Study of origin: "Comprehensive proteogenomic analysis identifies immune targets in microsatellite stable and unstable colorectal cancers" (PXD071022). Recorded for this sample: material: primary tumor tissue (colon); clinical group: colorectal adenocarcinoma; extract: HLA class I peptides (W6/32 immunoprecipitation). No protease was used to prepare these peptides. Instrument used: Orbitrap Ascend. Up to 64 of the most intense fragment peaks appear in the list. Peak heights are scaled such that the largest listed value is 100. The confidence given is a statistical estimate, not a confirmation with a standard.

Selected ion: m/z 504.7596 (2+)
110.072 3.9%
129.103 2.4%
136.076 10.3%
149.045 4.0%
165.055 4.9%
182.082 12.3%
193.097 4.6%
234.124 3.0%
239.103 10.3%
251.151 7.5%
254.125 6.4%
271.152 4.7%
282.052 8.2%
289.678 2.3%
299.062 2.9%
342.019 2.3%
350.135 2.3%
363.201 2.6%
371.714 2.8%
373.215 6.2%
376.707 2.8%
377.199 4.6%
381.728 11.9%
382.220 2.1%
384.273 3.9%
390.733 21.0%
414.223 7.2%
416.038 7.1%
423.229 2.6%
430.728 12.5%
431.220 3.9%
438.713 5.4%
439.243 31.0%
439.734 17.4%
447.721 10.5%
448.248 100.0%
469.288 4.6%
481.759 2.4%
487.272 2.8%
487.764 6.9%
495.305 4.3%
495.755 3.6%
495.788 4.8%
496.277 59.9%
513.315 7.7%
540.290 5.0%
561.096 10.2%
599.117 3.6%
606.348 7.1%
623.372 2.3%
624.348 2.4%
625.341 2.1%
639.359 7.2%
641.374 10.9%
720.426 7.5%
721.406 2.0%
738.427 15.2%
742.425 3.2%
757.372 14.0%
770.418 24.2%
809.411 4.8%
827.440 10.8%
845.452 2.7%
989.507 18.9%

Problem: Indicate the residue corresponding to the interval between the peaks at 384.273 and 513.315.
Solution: Gap of 129.042 observed, consistent with residue mass 129.043 for glutamate (E).

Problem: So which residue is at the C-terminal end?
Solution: Y = tyrosine.

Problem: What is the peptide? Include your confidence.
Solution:
1) RKVEQEGY (very strong, 99%)

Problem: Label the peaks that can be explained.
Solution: 136.076 -> immonium Y, 182.082 -> y1, 239.103 -> y2, 350.135 -> y3-H2O, 376.707 -> b6-H2O(2+), 377.199 -> b6-NH3(2+), 384.273 -> b3, 414.223 -> b7(2+), 495.305 -> b4-H2O, 495.755 -> prec-H2O(2+), 513.315 -> b4, 624.348 -> b5-NH3, 641.374 -> b5, 742.425 -> a6, 770.418 -> b6, 827.440 -> b7

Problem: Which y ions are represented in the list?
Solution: y1 and y2.

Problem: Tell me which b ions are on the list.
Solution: b3, b4, b5, b6 and b7.